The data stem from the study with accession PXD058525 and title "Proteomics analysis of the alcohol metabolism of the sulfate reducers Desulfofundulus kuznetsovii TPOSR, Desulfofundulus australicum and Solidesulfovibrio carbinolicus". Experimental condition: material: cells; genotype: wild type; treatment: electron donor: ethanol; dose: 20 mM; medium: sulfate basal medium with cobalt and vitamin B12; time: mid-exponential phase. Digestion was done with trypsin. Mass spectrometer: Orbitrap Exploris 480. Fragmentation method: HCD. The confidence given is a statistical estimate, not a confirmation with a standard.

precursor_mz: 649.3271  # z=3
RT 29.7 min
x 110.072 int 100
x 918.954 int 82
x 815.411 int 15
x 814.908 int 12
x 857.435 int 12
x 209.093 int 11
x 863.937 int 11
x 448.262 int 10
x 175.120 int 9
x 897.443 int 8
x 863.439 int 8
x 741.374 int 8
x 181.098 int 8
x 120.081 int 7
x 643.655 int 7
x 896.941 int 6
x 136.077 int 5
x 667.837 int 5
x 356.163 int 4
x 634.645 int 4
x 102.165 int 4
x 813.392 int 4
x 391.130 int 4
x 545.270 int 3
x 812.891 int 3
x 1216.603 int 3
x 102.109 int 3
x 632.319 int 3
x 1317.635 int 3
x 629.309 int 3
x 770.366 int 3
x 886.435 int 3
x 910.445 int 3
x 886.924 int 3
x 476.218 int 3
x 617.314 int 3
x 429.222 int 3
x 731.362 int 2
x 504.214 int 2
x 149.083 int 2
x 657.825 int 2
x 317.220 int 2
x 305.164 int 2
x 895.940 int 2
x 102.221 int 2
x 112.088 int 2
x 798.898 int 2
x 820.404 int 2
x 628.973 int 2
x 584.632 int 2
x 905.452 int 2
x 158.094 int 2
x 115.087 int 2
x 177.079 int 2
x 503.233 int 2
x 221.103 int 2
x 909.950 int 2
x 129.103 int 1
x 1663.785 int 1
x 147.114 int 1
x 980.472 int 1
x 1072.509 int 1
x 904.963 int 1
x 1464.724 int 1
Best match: HT(-h2o)PFFTGYRPQFYFR
Confidence in the match: 90%
Mods: dehydration on T2 | Formula: C97H124N24O20 | Explained intensity: 59% | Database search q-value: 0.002 | Precursor neutral mass: 1944.959 Da
Assigned peaks:
x 110.072 int 100 label Imm-H
x 918.954 int 82 label ?
x 815.411 int 15 label y12++ M+1
x 814.908 int 12 label y12++
x 857.435 int 12 label y6
x 209.093 int 11 label ?
x 863.937 int 11 label y13++ M+1
x 448.262 int 10 label ?
x 175.120 int 9 label y1
x 897.443 int 8 label ?
x 863.439 int 8 label y13++
x 741.374 int 8 label y11++
x 181.098 int 8 label int. T(-h2o)P
x 120.081 int 7 label Imm-F
x 643.655 int 7 label precursor-NH3+++
x 896.941 int 6 label ?
x 136.077 int 5 label Imm-Y
x 667.837 int 5 label y10++
x 356.163 int 4 label ?
x 634.645 int 4 label ?
x 102.165 int 4 label ?
x 813.392 int 4 label b13++ M+1
x 391.130 int 4 label ?
x 545.270 int 3 label b9++
x 812.891 int 3 label b13++
x 1216.603 int 3 label y9-NH3
x 102.109 int 3 label ?
x 632.319 int 3 label y4
x 1317.635 int 3 label y10-NH3
x 629.309 int 3 label ?
x 770.366 int 3 label b7
x 886.435 int 3 label b14++
x 910.445 int 3 label ?
x 886.924 int 3 label ?
x 476.218 int 3 label ?
x 617.314 int 3 label y9++
x 429.222 int 3 label y6++
x 731.362 int 2 label b12++
x 504.214 int 2 label ?
x 149.083 int 2 label ?
x 657.825 int 2 label b11++
x 317.220 int 2 label ?
x 305.164 int 2 label y2-NH3
x 895.940 int 2 label y14-H2O++
x 102.221 int 2 label ?
x 112.088 int 2 label Imm-R-NH3
x 798.898 int 2 label ?
x 820.404 int 2 label ?
x 628.973 int 2 label ?
x 584.632 int 2 label ?
x 905.452 int 2 label ?
x 158.094 int 2 label y1-NH3
x 115.087 int 2 label ?
x 177.079 int 2 label ?
x 503.233 int 2 label ?
x 221.103 int 2 label b2
x 909.950 int 2 label ?
x 129.103 int 1 label ?
x 1663.785 int 1 label ?
x 147.114 int 1 label ?
x 980.472 int 1 label ?
x 1072.509 int 1 label b9-NH3
x 904.963 int 1 label y14++
x 1464.724 int 1 label y11-NH3